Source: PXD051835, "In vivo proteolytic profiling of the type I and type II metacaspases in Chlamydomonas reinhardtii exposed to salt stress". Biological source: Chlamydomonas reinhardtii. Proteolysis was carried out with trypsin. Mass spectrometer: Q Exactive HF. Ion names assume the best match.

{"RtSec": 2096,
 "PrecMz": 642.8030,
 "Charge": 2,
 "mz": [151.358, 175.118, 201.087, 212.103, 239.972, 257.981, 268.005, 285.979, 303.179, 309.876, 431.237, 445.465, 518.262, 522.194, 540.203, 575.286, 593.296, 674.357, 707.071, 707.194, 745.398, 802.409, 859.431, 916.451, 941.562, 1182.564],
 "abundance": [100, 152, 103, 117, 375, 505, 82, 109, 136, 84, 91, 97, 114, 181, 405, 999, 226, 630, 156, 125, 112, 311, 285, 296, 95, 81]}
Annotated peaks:
m/z 175.12: y1 +R
m/z 303.18: y3 +AG
m/z 431.24: y5 +GA
m/z 518.26: y6 +S
m/z 575.29: y7 +G
m/z 674.36: y8 +V
m/z 745.40: y9 +A
m/z 802.41: y10 +G
m/z 859.43: y11 +G
m/z 916.45: y12 +G
m/z 540.20: b7
m/z 522.19: b7-H2O
m/z 212.10: a3
m/z 201.09: AE internal
ID: (-17.03)-QGAEGGGAVGSGAAGR
Certainty: 0.99
Modifications: cyclisation to pyroglutamate on the N-terminus
Formula: C50H81N19O21
Monoisotopic mass: 1283.5854 Da
Error: +4.7 ppm
Share of listed intensity explained: 66%
Bond coverage: 10 of 15